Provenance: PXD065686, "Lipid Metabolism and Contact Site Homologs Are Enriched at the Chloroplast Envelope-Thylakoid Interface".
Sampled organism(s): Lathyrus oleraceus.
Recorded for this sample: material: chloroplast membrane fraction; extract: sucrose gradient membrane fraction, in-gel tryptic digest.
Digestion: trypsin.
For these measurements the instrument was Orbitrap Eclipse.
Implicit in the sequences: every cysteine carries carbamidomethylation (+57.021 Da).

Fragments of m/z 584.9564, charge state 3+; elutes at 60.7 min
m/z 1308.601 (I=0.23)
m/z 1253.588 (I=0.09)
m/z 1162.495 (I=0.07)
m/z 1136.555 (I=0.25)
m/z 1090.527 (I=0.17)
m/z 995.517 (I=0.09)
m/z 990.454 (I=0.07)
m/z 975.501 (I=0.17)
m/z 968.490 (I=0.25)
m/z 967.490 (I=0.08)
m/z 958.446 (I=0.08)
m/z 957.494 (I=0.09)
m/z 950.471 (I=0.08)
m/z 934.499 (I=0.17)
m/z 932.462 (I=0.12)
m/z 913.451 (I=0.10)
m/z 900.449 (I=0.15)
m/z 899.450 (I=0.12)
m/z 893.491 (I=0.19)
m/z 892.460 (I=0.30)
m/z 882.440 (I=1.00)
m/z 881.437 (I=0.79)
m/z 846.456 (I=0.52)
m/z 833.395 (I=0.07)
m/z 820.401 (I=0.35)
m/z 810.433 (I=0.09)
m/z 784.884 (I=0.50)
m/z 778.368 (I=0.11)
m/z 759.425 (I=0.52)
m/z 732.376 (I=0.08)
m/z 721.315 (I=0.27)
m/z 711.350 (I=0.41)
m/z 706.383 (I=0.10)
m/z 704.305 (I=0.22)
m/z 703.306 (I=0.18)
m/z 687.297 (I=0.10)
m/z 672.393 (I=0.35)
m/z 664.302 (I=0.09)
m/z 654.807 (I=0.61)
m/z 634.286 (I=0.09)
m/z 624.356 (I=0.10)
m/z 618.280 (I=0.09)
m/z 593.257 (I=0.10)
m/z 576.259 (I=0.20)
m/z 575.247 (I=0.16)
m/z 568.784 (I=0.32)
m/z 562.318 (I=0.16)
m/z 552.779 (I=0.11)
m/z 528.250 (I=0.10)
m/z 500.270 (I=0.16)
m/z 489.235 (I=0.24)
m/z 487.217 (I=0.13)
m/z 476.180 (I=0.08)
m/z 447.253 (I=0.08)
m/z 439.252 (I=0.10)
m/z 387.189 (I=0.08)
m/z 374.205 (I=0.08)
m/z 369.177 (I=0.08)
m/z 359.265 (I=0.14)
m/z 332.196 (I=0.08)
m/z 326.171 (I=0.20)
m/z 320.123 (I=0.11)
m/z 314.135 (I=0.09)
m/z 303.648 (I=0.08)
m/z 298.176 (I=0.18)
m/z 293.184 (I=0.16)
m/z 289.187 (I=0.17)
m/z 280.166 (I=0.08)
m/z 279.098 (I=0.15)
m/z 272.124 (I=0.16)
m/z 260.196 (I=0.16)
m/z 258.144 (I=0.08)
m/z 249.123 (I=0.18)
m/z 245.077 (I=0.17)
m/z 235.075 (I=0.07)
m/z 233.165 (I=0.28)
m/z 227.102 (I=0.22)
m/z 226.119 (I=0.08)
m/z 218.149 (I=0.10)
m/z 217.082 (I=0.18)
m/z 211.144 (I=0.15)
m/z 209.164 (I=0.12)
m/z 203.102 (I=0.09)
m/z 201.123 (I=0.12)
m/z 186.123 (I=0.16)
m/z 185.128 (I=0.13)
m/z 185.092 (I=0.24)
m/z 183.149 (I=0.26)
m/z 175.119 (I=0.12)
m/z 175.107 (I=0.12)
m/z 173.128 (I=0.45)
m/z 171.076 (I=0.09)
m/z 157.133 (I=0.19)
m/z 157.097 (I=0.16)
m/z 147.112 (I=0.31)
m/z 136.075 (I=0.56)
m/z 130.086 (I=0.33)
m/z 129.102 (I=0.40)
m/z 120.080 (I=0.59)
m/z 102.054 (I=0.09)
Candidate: TTSPLYDESSSPEVLK
Est. probability: 0.99
Other contenders: -
Chemical formula: C76H121N17O30; Calculated mass: 1751.8465 Da; Error: +0.5 ppm; Explained intensity: 32%; Bonds covered: 12 of 15; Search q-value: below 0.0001; Neutral mass: 1751.847 Da
Peak annotations: 102.054 is E immonium | 129.102 is y1-H2O | 130.086 is y1-NH3 | 136.075 is Y immonium | 147.112 is y1 | 175.107 is a2 | 185.092 is b2-H2O | 203.102 is b2 | 260.196 is y2 | 272.124 is b3-H2O | 280.166 is internal-SPL-H2O | 293.184 is y5²⁺ | 298.176 is internal-SPL | 314.135 is internal-SPE | 326.171 is internal-PEV | 359.265 is y3 | 369.177 is b4-H2O | 374.205 is internal-PLY | 387.189 is b4 | 439.252 is internal-PEVL | 489.235 is internal-PLYD | 500.270 is b5 | 618.280 is internal-PLYDE | 672.393 is y6 | 759.425 is y7 | 778.368 is b7 | 846.456 is y8 | 957.494 is y9-H2O | 975.501 is y9 | 1090.527 is y10 | 1253.588 is y11